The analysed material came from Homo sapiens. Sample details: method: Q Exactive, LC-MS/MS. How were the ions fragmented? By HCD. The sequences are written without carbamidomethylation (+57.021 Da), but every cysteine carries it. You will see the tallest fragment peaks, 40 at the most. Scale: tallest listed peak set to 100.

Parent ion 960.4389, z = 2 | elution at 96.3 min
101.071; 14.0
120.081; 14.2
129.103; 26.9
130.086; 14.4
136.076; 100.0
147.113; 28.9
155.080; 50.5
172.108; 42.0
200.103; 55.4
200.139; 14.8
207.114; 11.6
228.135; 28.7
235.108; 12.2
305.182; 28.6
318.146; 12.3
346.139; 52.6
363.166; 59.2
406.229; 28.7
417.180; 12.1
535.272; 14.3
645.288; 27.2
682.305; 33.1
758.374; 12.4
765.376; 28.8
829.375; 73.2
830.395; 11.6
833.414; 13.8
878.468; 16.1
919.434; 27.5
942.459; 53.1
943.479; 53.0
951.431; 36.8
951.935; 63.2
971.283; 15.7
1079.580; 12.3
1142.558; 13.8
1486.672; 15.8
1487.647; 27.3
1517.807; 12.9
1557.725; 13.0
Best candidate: QAYADDNSLLFM(ox)ETSAK
Certainty: very high
Lower-ranked matches: none
PTMs: oxidation on M12
Monoisotopic mass: 1918.8619 Da
Precursor mass error: +0.7 ppm
Intensity explained: 71%
Bonds covered: 10 of 16
Order not shown by the fragments: Q1-A2, D5-L9, S15-A16
Peaks accounted for: {"136.076": "Imm-Y", "829.375": "y7", "951.935": "prec-H2O^2 13C", "363.166": "b3", "200.103": "b2", "942.459": "y8", "346.139": "b3-NH3", "172.108": "a2", "951.431": "prec-H2O^2", "682.305": "y6", "147.113": "y1", "765.376": "y7-CH4SO", "406.229": "y4", "305.182": "y3", "129.103": "y1-H2O", "1486.672": "y13", "200.139": "y2-H2O", "130.086": "y1-NH3", "535.272": "y5", "120.081": "Imm-F", "101.071": "a1", "235.108": "internal-AY", "417.180": "b4-NH3", "207.114": "internal-AY-CO"}